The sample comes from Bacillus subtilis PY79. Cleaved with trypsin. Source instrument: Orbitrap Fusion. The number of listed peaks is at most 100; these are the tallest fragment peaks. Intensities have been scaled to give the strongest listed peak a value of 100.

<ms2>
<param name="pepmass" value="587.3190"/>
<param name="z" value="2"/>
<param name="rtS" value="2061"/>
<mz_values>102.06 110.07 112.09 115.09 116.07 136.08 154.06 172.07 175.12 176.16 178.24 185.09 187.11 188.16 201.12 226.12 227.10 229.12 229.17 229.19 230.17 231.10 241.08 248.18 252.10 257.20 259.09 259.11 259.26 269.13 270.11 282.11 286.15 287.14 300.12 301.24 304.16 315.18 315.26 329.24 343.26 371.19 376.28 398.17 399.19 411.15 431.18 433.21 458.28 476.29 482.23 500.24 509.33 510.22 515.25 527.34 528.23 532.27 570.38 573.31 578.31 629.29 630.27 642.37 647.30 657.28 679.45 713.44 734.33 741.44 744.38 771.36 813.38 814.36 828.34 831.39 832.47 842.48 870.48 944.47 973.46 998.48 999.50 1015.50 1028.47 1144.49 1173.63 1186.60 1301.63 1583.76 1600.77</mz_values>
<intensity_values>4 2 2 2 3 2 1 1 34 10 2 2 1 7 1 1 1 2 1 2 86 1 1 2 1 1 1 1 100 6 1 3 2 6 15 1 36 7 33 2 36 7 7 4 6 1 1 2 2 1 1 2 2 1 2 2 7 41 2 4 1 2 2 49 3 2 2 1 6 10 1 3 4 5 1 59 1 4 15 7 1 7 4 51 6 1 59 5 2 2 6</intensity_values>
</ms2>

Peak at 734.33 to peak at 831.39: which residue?
It works out to 97.06, which fits proline (P) (residue mass 97.05).

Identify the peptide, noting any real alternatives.
[+229.1629]-LPSDVEER
P(correct): 99%

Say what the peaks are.
immonium E at 102.06, immonium R-NH3 at 112.09, y1 at 175.12, int PS at 185.09, int VE-CO at 201.12, int VE at 229.12, cleaved tag at 230.17, int EE-CO at 231.10, int EE-H2O at 241.08, int EE at 259.09, int PSD-H2O at 282.11, y2-H2O at 286.15, y2-NH3 at 287.14, int PSD at 300.12, y2 at 304.16, a1 at 315.26, b1 at 343.26, int PSDV at 399.19, int SDVE at 431.18, y3 at 433.21, b3-H2O at 509.33, y4-NH3 at 515.25, b3 at 527.34, int PSDVE at 528.23, y4 at 532.27, precursor-H2O²⁺ at 578.31, y5-H2O at 629.29, y5-NH3 at 630.27, b4 at 642.37, y5 at 647.30, int PSDVEE at 657.28, a5 at 713.44, y6 at 734.33, b5 at 741.44, y7-H2O at 813.38, y7-NH3 at 814.36, y7 at 831.39, a6 at 842.48, b6 at 870.48, precursor at 1173.63

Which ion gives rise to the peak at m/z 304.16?
m/z 304.16 is due to y2, that is, the last 2 residues (ER), charge 1+.

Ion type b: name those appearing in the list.
b1, b3, b4, b5 and b6.

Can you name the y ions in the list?
y1, y2, y3, y4, y5, y6 and y7.

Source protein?
Uracil phosphoribosyltransferase (upp, P39149), residues 118 to 125.